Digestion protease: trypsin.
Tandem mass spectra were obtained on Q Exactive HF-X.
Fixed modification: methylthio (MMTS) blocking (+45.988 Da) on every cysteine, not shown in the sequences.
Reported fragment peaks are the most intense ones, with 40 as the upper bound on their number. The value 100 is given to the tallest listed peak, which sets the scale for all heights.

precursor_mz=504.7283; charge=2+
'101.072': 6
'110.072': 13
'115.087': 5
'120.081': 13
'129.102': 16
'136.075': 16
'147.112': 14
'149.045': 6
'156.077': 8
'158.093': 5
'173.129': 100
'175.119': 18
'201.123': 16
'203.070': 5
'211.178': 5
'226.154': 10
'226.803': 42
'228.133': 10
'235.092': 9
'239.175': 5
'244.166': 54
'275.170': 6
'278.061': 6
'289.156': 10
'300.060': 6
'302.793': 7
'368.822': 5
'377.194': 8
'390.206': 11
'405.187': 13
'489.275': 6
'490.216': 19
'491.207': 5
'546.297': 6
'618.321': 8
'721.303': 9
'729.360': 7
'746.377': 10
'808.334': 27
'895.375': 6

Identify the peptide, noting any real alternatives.
1. SLSGSSPCPK (99%)

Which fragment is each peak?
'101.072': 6 ?
'110.072': 13 ?
'115.087': 5 ?
'120.081': 13 ?
'129.102': 16 y1-H2O
'136.075': 16 ?
'147.112': 14 y1
'149.045': 6 ?
'156.077': 8 ?
'158.093': 5 ?
'173.129': 100 a2
'175.119': 18 ?
'201.123': 16 b2
'203.070': 5 ?
'211.178': 5 ?
'226.154': 10 y2-H2O
'226.803': 42 ?
'228.133': 10 ?
'235.092': 9 ?
'239.175': 5 ?
'244.166': 54 y2
'275.170': 6 ?
'278.061': 6 ?
'289.156': 10 ?
'300.060': 6 ?
'302.793': 7 ?
'368.822': 5 ?
'377.194': 8 ?
'390.206': 11 ?
'405.187': 13 ?
'489.275': 6 ?
'490.216': 19 y4
'491.207': 5 ?
'546.297': 6 ?
'618.321': 8 ?
'721.303': 9 y7
'729.360': 7 ?
'746.377': 10 ?
'808.334': 27 y8
'895.375': 6 ?